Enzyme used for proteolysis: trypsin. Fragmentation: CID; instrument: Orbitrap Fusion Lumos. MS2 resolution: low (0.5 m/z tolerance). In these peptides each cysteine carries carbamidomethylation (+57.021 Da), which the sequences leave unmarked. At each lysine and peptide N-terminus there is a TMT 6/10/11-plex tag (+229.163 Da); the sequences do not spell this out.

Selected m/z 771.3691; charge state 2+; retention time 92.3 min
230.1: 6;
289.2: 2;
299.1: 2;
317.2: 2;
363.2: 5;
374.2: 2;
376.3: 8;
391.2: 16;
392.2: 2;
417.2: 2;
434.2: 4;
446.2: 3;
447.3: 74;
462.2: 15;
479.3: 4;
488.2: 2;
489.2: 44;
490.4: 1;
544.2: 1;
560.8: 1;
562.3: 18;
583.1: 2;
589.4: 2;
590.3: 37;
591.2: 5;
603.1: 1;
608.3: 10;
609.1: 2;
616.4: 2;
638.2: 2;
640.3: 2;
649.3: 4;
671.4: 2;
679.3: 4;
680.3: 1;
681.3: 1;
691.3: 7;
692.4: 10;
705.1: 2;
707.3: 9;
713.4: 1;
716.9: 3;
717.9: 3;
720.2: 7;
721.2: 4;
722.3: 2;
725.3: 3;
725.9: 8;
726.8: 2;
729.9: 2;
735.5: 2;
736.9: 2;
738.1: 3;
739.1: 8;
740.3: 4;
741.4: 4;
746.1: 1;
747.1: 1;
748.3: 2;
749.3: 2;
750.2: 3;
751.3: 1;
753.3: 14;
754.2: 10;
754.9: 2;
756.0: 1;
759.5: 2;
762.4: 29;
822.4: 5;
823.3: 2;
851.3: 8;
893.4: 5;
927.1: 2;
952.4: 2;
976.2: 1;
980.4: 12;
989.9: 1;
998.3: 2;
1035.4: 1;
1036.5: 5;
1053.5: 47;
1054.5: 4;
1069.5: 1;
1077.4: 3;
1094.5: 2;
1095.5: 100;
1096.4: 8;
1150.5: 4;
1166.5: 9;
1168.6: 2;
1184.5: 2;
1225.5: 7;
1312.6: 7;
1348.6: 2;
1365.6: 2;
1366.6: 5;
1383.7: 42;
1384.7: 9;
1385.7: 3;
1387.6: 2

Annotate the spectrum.
mz,ion
376.3,y1 +K
447.3,y2 +A
562.3,y3 +D
691.3,y4 +E
822.4,y5 +M
893.4,y6 +A
1053.5,y7 +C
1168.6,y8 +D
1225.5,y9 +G
317.2,b1 +S
489.2,b3 +GD
649.3,b4 +C
720.2,b5 +A
851.3,b6 +M
980.4,b7 +E
1095.5,b8 +D
1166.5,b9 +A
1036.5,y7-NH3
1150.5,y8-H2O
1077.4,b8-H2O
692.4,a5
762.4,parent-H2O++
721.2,b5 iso1
1054.5,y7 iso1
1096.4,b8 iso1

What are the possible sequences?
SGDCAMEDAK
How sure: very high

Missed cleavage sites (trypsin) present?
None were missed.

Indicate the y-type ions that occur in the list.
y1, y2, y3, y4, y5, y6, y7, y8 and y9.

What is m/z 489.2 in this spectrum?
That's b3 at m/z 489.2, in other words the first 3 residues (SGD), charge 1+.

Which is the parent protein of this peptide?
Dipeptidyl peptidase 3 (Dpp3, O55096), residues 173 to 182 (other genes whose proteins hold it: 2).